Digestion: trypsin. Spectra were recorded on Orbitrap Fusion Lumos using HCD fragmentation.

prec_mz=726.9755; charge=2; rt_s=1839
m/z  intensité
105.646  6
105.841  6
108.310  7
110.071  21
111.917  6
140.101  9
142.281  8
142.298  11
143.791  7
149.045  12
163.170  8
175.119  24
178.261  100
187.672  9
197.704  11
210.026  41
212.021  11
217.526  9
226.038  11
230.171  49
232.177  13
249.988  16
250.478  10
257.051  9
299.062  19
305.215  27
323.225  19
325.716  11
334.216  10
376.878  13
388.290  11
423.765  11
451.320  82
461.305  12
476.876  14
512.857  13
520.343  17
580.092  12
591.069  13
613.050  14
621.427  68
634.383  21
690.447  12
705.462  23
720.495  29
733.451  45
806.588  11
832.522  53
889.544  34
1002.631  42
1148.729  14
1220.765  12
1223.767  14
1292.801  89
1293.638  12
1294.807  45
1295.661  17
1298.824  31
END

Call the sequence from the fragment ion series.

The precursor has m/z 726.9755 and charge 2+, which gives a neutral mass of 1451.936 Da.

y ions in order from the C-terminus, measured from water plus a proton (19.018):
y1 451.320: +432.302 = K(+304.21)
y3 621.427: +170.107 = possibly A + V, or G + L/I (order not shown)
y4 720.495: +99.068 = V
Spacing between the final y ion and MH+: 732.45 = an open gap

b series from the N-terminal end, starting value H+ (1.007):
b2 520.343: +519.336 = possibly K(+304.21) + S (order not shown)
b(n) 634.383: +114.040 = possibly N, or G + G
b(n) 733.451: +99.068 = V
b(n) 832.522: +99.071 = V
b(n) 889.544: +57.022 = G
b(n) 1002.631: +113.087 = L/I
Last b -> MH+ - H2O (whole peptide): 432.30 = K(+304.21)

Sequence with mass gaps: {519.336}{114.040}VVGLK[TMTpro]. Read L as L or I.

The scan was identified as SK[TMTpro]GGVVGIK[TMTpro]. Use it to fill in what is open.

SK[TMTpro] accounts for the 519.336 gap (calc. 519.334).
GG accounts for the 114.040 gap (calc. 114.043).
Calculated mass 1451.932 Da; observed 1451.936 Da.

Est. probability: 0.99
Ions assigned: y1 451.320; y3 621.427; b6 832.522; b5 733.451; b8 1002.631; b7 889.544; y4 720.495; whole tag 305.215; a5 705.462; b4 634.383; b2 520.343